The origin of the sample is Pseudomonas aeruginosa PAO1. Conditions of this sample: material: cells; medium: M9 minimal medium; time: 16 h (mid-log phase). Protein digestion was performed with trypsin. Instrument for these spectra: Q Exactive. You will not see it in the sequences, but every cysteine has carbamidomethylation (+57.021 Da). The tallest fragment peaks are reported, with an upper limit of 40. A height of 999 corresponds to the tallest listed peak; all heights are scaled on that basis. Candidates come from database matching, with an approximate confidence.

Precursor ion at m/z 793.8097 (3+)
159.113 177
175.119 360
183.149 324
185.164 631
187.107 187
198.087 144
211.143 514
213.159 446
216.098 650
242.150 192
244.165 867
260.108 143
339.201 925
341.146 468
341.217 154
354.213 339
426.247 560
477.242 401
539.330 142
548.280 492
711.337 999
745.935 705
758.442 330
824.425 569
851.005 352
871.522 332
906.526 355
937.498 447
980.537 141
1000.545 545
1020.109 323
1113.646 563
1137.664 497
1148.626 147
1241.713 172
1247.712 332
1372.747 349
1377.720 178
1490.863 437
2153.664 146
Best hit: VLQPLQPIPGAKPWGVLLEVPK
Est. probability: 90%
PTMs: none; Precursor error: -0.7 ppm; Explained intensity: 38%; Bond coverage: 6 of 21; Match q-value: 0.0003; Neutral mass: 2378.407 Da
Assigned peaks: 185.16: a2, 213.16: b2, 244.17: y2, 339.20: LQP internal, 341.22: b3, 354.21: PGAK internal, 745.94: y14++, 851.01: y16++, 906.53: y17-NH3++, 1020.11: y19++, 1137.66: y10, 1490.86: y14
Probable co-eluting peptide: SVLDGSLEQAPENVLLYATSNR (3+), giving 175.12: y1, 187.11: b2, 477.24: y4, 548.28: y5, 711.34: y6, 824.43: y7